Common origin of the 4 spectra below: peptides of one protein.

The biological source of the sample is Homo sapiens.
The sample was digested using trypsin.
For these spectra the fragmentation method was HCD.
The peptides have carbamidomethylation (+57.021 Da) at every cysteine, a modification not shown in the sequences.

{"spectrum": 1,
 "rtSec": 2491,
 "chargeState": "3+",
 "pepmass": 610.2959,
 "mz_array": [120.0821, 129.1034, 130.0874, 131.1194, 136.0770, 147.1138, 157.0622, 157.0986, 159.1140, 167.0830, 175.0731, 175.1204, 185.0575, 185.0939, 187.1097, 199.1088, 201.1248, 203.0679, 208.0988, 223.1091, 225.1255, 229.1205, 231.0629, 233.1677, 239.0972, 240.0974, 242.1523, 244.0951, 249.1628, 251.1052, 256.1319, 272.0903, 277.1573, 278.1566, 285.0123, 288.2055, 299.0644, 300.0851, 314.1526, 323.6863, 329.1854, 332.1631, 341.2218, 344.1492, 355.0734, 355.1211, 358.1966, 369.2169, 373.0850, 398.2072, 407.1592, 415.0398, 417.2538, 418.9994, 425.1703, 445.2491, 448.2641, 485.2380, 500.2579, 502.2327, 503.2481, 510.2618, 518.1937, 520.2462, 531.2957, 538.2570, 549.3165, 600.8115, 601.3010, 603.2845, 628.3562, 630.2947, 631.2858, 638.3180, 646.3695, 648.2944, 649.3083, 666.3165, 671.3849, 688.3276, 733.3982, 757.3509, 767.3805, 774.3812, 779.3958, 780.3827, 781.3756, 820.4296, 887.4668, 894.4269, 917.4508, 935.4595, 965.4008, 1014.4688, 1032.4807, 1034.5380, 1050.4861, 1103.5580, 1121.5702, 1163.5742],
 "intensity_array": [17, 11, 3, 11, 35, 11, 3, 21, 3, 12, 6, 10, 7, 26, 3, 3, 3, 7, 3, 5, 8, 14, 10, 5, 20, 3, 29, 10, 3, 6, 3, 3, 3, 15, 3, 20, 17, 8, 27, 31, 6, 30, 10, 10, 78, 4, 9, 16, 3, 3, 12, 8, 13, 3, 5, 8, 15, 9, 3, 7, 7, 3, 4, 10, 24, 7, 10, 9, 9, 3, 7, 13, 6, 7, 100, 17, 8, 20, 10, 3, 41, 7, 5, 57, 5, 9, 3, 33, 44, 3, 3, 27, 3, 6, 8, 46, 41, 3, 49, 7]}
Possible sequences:
* LQSSSYLDDSSPTGLMK: 0.99
Labelled peaks: y6+ = 646.3695; y7+ = 733.3982; y10+ = 1050.4861; immonium Y = 136.0770; y8+ = 820.4296; y6++ = 323.6863; b2+ = 242.1523; y9+ = 935.4595; y5-H2O+ = 531.2957; b6+ = 666.3165; internal-PTGL = 369.2169; y2+ = 278.1566; y4+ = 448.2641; y1-H2O+ = 129.1034; y1+ = 147.1138; internal-LDD = 344.1492; y5+ = 549.3165; y7-H2O++ = 358.1966; b5-H2O+ = 485.2380; y10-H2O+ = 1032.4807; b2-NH3+ = 225.1255; y11+ = 1163.5742; b5+ = 503.2481; y6-H2O+ = 628.3562; a6+ = 638.3180; b3+ = 329.1854; b7+ = 779.3958; internal-SSSY = 425.1703; internal-PTG = 256.1319; y9-H2O+ = 917.4508; y1-NH3+ = 130.0874; b4-H2O+ = 398.2072; b8+ = 894.4269; internal-PTGLM = 500.2579

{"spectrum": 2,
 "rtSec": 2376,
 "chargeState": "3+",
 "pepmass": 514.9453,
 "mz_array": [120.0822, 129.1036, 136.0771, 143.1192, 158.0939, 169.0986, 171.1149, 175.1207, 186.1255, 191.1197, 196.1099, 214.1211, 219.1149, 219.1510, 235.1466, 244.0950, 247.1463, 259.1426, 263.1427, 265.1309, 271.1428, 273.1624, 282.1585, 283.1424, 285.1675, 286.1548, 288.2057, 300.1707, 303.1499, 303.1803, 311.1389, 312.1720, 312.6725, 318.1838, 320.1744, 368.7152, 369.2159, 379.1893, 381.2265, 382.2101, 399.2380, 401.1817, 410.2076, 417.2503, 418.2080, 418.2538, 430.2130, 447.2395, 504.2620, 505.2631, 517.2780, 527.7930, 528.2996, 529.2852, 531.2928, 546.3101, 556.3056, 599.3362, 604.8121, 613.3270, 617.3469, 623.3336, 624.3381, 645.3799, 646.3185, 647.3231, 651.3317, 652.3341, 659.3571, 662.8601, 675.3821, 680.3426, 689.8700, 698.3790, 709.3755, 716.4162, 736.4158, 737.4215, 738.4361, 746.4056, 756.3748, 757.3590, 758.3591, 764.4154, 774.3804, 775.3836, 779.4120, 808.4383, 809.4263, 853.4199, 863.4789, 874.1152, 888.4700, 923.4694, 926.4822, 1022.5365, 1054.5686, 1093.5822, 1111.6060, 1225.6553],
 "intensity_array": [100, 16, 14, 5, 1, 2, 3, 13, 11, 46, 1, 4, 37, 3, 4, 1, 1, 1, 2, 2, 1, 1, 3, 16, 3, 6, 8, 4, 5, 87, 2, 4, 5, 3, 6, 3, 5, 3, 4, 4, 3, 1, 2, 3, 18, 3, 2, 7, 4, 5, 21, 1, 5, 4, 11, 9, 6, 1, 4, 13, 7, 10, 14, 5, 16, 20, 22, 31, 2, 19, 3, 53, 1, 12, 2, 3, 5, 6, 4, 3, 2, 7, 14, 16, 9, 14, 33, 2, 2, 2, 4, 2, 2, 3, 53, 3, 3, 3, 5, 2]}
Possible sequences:
* FAVNGKFVYVDQR: 0.99
Labelled peaks: immonium F = 120.0822; y2+ = 303.1803; y5+ = 680.3426; y7+ = 926.4822; a2+ = 191.1197; b2+ = 219.1149; y6+ = 779.4120; y4+ = 517.2780; y11++ = 662.8601; y3+ = 418.2080; b7+ = 764.4154; immonium Y = 136.0771; y10++ = 613.3270; y1+ = 175.1207; y12++ = 698.3790; internal-GK = 186.1255; internal-NGKF = 447.2395; b6+ = 617.3469; y2-NH3+ = 286.1548; y9++ = 556.3056; internal-AV-CO = 143.1192; b9-NH3++ = 505.2631; y9+ = 1111.6060; internal-VY-CO = 235.1466; b3-H2O+ = 300.1707; internal-VN = 214.1211; b8+ = 863.4789; y10-NH3++ = 604.8121; y9-H2O+ = 1093.5822; y8+ = 1054.5686; internal-FV-CO = 219.1510; b3+ = 318.1838; internal-VNGK = 399.2380; b7-H2O+ = 746.4056; y2-H2O+ = 285.1675; internal-AV = 171.1149; y10+ = 1225.6553; internal-VY = 263.1427; y3-NH3+ = 401.1817; internal-DQ = 244.0950; y8++ = 527.7930; internal-VNG = 271.1428; y4++ = 259.1426; internal-FV = 247.1463; y12-NH3++ = 689.8700; y1-NH3+ = 158.0939; b6-H2O+ = 599.3362

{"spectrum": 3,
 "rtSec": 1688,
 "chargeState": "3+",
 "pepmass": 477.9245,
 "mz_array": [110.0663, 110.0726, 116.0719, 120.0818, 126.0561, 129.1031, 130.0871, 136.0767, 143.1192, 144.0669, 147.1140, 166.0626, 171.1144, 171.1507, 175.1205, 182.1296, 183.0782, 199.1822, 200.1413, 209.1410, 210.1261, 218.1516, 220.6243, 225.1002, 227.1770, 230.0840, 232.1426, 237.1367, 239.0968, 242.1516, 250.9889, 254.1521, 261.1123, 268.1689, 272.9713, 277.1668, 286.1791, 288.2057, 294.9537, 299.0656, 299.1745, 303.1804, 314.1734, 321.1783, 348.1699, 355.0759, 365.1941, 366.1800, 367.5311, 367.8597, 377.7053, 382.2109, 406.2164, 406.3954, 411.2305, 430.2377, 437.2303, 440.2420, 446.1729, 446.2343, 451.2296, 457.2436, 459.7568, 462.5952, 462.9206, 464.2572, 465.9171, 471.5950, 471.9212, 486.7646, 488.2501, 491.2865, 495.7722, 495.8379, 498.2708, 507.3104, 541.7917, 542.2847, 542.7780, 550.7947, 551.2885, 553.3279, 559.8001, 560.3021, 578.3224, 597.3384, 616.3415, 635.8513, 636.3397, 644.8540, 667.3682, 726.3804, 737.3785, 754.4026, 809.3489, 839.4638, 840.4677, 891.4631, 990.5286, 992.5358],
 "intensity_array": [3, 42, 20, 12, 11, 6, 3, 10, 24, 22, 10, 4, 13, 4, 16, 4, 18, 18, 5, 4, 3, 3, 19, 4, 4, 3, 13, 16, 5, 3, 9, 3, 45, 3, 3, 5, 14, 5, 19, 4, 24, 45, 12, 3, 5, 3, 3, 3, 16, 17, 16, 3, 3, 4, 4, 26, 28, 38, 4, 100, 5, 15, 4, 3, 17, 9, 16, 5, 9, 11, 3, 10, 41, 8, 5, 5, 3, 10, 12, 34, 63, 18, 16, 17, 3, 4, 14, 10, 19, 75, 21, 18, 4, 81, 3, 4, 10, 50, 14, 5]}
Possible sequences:
* [+42.0106]-TGLQVHSNLHAGR: 0.99
Labelled peaks: y8++ = 446.2343; y7+ = 754.4026; y12++ = 644.8540; y10-NH3++ = 551.2885; y8+ = 891.4631; y3+ = 303.1804; immonium H = 110.0726; y9++ = 495.7722; y4+ = 440.2420; y10-H2O++ = 550.7947; y8-H2O++ = 437.2303; y12+++ = 430.2377; internal-GL-CO = 143.1192; internal-GLQ = 299.1745; b1+ = 144.0669; y6+ = 667.3682; a1+ = 116.0719; y12-NH3++ = 636.3397; y4++ = 220.6243; y5+ = 553.3279; b2-H2O+ = 183.0782; y10++ isotope = 560.3021; y7++ = 377.7053; y10++ = 559.8001; internal-VH = 237.1367; y1+ = 175.1205; a3+ = 286.1791; y11++ = 616.3415; y9+ = 990.5286; y2+ = 232.1426; internal-GL = 171.1144; b3+ = 314.1734; y9-H2O++ = 486.7646; y12-H2O++ = 635.8513; prec-H2O+++ = 471.9212; y5++ = 277.1668; y7-NH3+ = 737.3785; y11+++ = 411.2305; internal-VH-CO = 209.1410; internal-HS = 225.1002; internal-LQ = 242.1516; internal-QVH = 365.1941; b9-NH3++ = 488.2501

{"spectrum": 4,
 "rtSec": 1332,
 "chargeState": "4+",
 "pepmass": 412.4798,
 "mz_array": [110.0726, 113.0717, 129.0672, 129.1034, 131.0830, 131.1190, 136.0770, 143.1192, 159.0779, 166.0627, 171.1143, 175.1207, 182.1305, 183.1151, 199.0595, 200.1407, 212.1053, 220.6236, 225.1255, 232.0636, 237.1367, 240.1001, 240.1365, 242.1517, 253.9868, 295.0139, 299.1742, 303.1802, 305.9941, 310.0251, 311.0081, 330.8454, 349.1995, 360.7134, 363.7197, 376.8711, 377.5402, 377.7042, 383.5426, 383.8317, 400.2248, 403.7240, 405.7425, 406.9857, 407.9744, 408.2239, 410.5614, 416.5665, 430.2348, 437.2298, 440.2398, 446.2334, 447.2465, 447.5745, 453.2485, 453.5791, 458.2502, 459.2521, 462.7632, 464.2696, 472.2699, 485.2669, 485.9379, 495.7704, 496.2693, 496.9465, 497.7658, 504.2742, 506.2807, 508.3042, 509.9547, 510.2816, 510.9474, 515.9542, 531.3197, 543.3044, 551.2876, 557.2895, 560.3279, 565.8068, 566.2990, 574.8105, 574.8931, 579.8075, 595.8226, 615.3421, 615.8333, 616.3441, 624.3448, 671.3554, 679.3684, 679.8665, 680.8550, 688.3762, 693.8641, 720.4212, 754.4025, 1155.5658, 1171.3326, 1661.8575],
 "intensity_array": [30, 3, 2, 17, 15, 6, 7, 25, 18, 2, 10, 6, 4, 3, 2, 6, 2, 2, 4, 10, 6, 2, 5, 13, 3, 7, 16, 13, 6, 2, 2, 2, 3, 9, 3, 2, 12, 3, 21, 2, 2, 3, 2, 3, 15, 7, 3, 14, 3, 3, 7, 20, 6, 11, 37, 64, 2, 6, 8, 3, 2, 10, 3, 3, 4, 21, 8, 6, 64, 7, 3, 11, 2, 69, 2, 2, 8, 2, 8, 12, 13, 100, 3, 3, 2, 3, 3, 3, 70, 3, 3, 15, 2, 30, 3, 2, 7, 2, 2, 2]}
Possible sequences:
* TGLQVHSNLHAGRTR: 0.99
Labelled peaks: y10++ = 574.8105; y11++ = 624.3448; y14+++ = 515.9542; y9++ = 506.2807; immonium H = 110.0726; y12++ = 688.3762; internal-GL-CO = 143.1192; y13+++ = 496.9465; y10+++ = 383.5426; b2+ = 159.0779; internal-GLQ = 299.1742; prec-H2O++++ = 407.9744; y12-NH3++ = 679.8665; a2+ = 131.0830; y11+++ = 416.5665; y10-NH3++ = 566.2990; internal-LQ = 242.1517; y10-H2O++ = 565.8068; internal-GL = 171.1143; y8++ = 462.7632; y9-NH3++ = 497.7658; y5+ = 560.3279; prec-NH3++++ = 408.2239; internal-VH = 237.1367; y1+ = 175.1207; y12+++ = 459.2521; y6++ = 349.1995; y11-H2O++ = 615.3421; b11++ = 579.8075; y11-NH3++ = 615.8333; y7++ = 405.7425; internal-AG = 129.0672; y5-NH3+ = 543.3044; b4+ = 400.2248; y4-NH3+ = 472.2699

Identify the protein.
Basic helix-loop-helix ARNT-like protein 2 (BMAL2, Q8WYA1).

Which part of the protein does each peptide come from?
TGLQVHSNLHAGR (259-271), TGLQVHSNLHAGRTR (259-273), FAVNGKFVYVDQR (375-387), LQSSSYLDDSSPTGLMK (530-546).

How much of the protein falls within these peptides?
Sequence coverage is 7% (45 of 636 residues).